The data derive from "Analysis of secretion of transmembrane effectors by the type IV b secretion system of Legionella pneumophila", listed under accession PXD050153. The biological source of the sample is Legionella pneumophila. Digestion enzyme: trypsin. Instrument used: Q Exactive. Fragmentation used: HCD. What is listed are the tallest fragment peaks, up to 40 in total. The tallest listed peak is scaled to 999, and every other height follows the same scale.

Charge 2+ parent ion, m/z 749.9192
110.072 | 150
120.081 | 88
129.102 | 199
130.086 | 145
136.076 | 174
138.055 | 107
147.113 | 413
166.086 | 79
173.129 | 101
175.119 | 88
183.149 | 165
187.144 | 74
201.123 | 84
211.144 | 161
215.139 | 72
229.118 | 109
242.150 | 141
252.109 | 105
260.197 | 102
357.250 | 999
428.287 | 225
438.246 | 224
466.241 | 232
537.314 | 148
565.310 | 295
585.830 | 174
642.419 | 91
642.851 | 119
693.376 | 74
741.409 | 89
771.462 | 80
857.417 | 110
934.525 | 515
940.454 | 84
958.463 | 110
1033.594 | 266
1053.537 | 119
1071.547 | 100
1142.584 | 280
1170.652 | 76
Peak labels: imm H at 110.072 | y1-H2O at 129.102 | y1-NH3 at 130.086 | imm Y at 136.076 | y1 at 147.113 | int PL-CO at 183.149 | a2 at 187.144 | int PL at 211.144 | b2 at 215.139 | int NH at 252.109 | y2 at 260.197 | y3 at 357.250 | y4 at 428.287 | a4 at 438.246 | b4 at 466.241 | a5 at 537.314 | b5 at 565.310 | y10++ at 585.830 | y6 at 642.419 | y11++ at 642.851 | y12++ at 693.376 | precursor-NH3++ at 741.409 | y7 at 771.462 | b7 at 857.417 | y8 at 934.525 | b8-H2O at 940.454 | b8 at 958.463 | y9 at 1033.594 | b9-H2O at 1053.537 | b9 at 1071.547 | b10 at 1142.584 | y10 at 1170.652
Hits:
1. LTNHVYETLAPLK (almost certain)
Modified residues: none; Mass error: +3.1 ppm; Bond coverage: 12 of 12; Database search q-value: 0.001